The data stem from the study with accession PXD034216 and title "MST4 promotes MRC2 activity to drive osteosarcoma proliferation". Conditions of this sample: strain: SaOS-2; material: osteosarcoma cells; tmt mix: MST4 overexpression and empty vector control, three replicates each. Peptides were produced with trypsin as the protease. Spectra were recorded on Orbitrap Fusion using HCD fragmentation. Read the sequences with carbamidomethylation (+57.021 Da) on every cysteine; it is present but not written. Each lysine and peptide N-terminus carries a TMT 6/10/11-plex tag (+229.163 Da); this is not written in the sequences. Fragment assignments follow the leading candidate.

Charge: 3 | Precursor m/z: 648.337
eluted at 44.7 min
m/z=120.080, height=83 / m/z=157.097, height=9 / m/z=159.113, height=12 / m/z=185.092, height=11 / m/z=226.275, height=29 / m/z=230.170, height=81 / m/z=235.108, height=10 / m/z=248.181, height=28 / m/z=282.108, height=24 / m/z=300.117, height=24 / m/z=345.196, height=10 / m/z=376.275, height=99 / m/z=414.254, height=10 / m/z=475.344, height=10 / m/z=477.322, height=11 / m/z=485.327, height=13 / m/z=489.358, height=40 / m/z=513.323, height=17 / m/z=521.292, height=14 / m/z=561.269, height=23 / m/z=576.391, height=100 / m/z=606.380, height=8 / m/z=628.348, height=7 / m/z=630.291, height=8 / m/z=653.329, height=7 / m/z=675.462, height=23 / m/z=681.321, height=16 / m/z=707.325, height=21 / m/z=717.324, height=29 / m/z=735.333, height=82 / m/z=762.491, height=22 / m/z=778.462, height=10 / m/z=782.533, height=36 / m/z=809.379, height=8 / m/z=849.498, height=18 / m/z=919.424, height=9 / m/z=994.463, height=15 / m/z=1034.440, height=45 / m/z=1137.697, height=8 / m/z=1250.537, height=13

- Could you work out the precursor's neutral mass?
  It is 1941.989 Da, since (m/z − 1.00728) × 3 gives that value.

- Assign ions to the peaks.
  576.391 y3 | 376.275 y1 | 120.080 F immonium | 735.333 b5 | 230.170 whole tag | 1034.440 b8 | 489.358 y2 | 717.324 b5-H2O | 282.108 PSD-H2O internal | 300.117 PSD internal | 561.269 b3 | 675.462 y4 | 762.491 y5 | 1250.537 b10-H2O | 185.092 SP internal | 345.196 b1 | 235.108 FS internal | 157.097 SP-CO internal | 919.424 b7 | 630.291 b4-H2O

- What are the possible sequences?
  DSESSPSDFSVSLK [0.99]

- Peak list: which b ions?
  b1, b3, b5, b7 and b8.

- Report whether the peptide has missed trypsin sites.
  No, none.